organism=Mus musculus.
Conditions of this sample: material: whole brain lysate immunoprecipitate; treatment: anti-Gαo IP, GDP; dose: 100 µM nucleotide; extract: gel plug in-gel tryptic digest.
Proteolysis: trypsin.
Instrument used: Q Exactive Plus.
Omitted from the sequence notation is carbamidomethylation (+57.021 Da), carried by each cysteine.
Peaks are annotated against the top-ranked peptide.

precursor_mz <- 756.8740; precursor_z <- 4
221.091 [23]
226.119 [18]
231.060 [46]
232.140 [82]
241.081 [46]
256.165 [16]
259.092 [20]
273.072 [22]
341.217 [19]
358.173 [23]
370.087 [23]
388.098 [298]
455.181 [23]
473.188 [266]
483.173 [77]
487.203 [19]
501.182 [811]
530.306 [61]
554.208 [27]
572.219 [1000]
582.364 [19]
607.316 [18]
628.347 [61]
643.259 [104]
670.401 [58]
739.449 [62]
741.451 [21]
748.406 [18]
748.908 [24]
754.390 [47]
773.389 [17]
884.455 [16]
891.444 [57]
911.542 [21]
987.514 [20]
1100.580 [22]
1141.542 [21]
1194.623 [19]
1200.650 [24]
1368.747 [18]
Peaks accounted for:
232.140 → y2+ +GR
607.316 → y5+ +FLD
754.390 → y6+ +F
891.444 → y7+ +H
1200.650 → y10+ +PVL
1368.747 → y12+ +PA
987.514 → y8-NH3+
Shortlist:
1. AGYGEYSEDVHLHTPPAPVLHFFLDGR | weak
Observed mass: 3023.467 Da